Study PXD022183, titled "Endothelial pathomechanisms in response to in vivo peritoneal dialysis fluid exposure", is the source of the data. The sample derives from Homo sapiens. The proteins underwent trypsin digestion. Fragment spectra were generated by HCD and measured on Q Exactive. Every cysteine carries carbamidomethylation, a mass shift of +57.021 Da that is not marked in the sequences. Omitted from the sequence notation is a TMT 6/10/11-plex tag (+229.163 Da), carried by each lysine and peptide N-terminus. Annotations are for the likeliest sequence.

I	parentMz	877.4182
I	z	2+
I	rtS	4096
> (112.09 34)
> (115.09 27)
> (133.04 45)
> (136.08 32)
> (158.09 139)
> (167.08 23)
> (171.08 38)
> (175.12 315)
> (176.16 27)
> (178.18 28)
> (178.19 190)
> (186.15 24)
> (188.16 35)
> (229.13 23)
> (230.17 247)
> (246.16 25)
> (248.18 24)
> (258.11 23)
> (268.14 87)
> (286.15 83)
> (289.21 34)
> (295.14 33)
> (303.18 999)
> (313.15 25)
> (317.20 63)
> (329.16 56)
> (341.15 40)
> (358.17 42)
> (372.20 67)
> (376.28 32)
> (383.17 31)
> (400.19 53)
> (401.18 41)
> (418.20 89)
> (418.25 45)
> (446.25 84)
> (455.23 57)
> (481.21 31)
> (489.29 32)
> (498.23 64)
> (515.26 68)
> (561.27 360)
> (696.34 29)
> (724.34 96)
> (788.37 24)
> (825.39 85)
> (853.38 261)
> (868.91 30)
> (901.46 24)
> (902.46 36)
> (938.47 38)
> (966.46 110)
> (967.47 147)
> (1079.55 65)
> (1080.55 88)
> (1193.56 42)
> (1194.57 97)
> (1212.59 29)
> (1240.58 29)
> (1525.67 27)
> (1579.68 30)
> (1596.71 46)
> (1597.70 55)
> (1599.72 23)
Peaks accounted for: y3 = 303.18 | b3 = 561.27 | y1 = 175.12 | b5 = 853.38 | whole tag = 230.17 | y1-NH3 = 158.09 | b6 = 966.46 | b4 = 724.34 | y4 = 418.20 | a5 = 825.39 | b2 = 446.25 | y3-NH3 = 286.15 | y5 = 515.26 | b7 = 1079.55 | y5-NH3 = 498.23 | b1 = 317.20 | y4-H2O = 400.19 | imm. C(cam) = 133.04 | a2 = 418.25 | y10 = 1193.56 | y4-NH3 = 401.18 | int PN[Deamidated]GA = 341.15 | a6 = 938.47 | imm. R-NH3 = 112.09 | a1 = 289.21 | imm. Y = 136.08 | parent-NH3²⁺ = 868.91 | a4 = 696.34 | y2 = 246.16 | y8 = 901.46 | y7 = 788.37 | y2-NH3 = 229.13
Best match: SEDYELLCPN[Deamidated]GAR - secure, 99%
Modifications: deamidation on N10; Chemical formula: C71[13C]4H117N18[15N]O27S; Calculated monoisotopic mass: 1752.8192 Da; Intensity explained: 71%; Bonds covered: 12 of 12; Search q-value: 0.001; Species: Homo sapiens